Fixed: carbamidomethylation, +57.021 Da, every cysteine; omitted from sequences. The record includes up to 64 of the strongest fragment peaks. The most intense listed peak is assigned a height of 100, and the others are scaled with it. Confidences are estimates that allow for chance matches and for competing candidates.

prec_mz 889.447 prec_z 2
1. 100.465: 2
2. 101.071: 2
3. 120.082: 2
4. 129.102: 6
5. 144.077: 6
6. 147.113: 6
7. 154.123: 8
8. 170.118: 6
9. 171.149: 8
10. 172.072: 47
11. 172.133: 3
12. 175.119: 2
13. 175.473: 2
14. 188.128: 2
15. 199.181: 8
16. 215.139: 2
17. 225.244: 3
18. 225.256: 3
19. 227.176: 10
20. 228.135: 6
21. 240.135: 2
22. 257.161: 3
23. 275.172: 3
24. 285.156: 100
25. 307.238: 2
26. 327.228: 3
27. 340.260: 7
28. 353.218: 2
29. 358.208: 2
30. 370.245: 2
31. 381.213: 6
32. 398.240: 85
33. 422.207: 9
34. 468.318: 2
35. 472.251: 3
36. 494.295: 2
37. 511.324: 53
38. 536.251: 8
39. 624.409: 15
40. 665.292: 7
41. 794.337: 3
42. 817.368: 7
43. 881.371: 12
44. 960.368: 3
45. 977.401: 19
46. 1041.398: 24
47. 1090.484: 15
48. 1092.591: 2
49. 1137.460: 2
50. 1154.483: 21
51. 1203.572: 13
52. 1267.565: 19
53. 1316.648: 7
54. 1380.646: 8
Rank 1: (+43.01)-QLLLLLCSEENM(+15.99)QK, high
Formula: C74H128N20O26S2 | Calculated monoisotopic mass: 1776.8750 Da | Intensity explained: 89% | Observed mass: 1776.879 Da | Order not shown by the fragments: none
Peak assignments: b2+ at 285.156; b3+ at 398.240; b4+ at 511.324; b1+ at 172.072; y8+ at 1041.398; y9+ at 1154.483; y8-CH4SO+ at 977.401; y10+ at 1267.565; y9-CH4SO+ at 1090.484; b5+ at 624.409; y10-CH4SO+ at 1203.572; y7+ at 881.371; int LL at 227.176; y3+ at 422.207; int LL-CO at 199.181; y11+ at 1380.646; y4+ at 536.251; y7-CH4SO+ at 817.368; int LLL at 340.260; y11-CH4SO+ at 1316.648; y5+ at 665.292; y1-H2O+ at 129.102; y1+ at 147.113; b3-NH3+ at 381.213; a1+ at 144.077; y4-CH4SO+ at 472.251; y6+ at 794.337; y2+ at 275.172; a2+ at 257.161; Q immonium at 101.071; a3+ at 370.245; y9-NH3+ at 1137.460; y3-CH4SO+ at 358.208; b4-NH3+ at 494.295

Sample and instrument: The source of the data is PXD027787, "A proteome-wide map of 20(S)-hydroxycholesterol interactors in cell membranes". Source organism: Mus musculus. Sample conditions: strain: NIH3T3; material: cell lysate; extract: biotinylated 20(S)-hydroxycholesterol probe pulldown. The proteins underwent trypsin digestion. Fragment ions were generated by HCD.